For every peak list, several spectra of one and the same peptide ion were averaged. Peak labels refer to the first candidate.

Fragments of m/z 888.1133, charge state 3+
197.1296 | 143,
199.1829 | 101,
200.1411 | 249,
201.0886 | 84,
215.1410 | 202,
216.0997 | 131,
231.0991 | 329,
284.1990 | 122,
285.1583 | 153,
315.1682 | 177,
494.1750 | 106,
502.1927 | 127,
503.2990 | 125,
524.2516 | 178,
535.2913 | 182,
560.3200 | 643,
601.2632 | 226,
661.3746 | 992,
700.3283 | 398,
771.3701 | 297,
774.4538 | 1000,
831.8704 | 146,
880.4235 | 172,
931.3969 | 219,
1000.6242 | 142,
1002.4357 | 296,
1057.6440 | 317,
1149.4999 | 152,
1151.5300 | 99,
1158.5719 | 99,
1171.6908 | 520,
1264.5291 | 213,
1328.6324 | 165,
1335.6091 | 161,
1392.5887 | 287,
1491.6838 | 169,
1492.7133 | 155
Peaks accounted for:
| m/z | ion |
|---|---|
| 197.1296 | internal IT-H2O |
| 215.1410 | internal IT |
| 216.0997 | internal TN |
| 284.1990 | internal GLL |
| 285.1583 | internal NGL |
| 494.1750 | internal C[+57.0215]AFD |
| 502.1927 | b4 |
| 503.2990 | y4 |
| 560.3200 | y5 |
| 601.2632 | b5 |
| 661.3746 | y6 |
| 700.3283 | b6 |
| 771.3701 | b7 |
| 774.4538 | y7 |
| 831.8704 | b16^2 |
| 931.3969 | b8 |
| 1000.6242 | y9 |
| 1002.4357 | b9 |
| 1057.6440 | y10 |
| 1149.4999 | b10 |
| 1171.6908 | y11 |
| 1264.5291 | b11 |
| 1392.5887 | b13 |
| 1491.6838 | b14 |
Putative peptide: DRDDVVAC[+57.0215]AFDAGVNGLLITGTNLR, 0.99
Modifications: carbamidomethylation on C8
Calculated monoisotopic mass: 2661.3181 Da
From protein: 3'-5' ssDNA/RNA exonuclease TatD (tatD, P27859)
Taxon: Escherichia coli
Residues the ladder does not order: D1-D4, A12-G13, T22-R25

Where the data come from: The specimen is from Escherichia coli. Spectra were acquired by HCD fragmentation.